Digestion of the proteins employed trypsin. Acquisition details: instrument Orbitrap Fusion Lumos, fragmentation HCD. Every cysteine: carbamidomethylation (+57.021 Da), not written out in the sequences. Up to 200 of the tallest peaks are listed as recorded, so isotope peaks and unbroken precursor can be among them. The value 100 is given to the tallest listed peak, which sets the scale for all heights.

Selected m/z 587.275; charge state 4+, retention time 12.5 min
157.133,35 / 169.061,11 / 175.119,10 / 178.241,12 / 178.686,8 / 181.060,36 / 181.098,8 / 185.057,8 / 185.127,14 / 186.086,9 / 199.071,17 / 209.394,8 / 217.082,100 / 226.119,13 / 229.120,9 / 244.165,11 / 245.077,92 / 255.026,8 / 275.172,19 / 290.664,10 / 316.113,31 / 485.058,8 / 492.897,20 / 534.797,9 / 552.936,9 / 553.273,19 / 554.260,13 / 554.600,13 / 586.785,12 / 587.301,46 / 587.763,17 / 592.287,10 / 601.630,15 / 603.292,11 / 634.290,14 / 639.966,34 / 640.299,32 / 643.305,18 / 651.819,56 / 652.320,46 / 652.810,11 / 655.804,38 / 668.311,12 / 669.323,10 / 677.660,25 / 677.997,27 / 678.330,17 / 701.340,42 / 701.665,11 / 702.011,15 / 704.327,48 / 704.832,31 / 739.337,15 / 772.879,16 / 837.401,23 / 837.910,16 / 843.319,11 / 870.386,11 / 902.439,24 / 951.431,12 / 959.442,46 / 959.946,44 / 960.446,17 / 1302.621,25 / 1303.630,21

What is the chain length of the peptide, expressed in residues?
It has 21 residues.

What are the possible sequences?
DEALDEENKPGGQQDKTSEQK
Certainty: 0.99
Could also be: none close

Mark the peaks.
275.17 -> y2 | 592.29 -> y5 | 603.29 -> y11 2+ | 1302.62 -> y12 | 651.82 -> y12 2+ | 772.88 -> y14 2+ | 837.40 -> y15 2+ | 601.63 -> y16 3+ | 959.44 -> y17 2+ | 639.97 -> y17 3+ | 677.66 -> y18 3+ | 701.34 -> y19 3+ | 245.08 -> b2 | 316.11 -> b3 | 643.31 -> y12-NH3 2+ | 217.08 -> a2 | 157.13 -> int AL-CO | 185.13 -> int AL | 186.09 -> int GQ | 229.12 -> int LD | 640.30 -> y17 3+ iso1 | 652.32 -> y12 2+ iso1 | 678.00 -> y18 3+ iso1 | 678.33 -> y18 3+ iso2 | 837.91 -> y15 2+ iso1 | 959.95 -> y17 2+ iso1 | 960.45 -> y17 2+ iso2 | 1303.63 -> y12 iso1

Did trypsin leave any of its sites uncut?
1 found, after K16.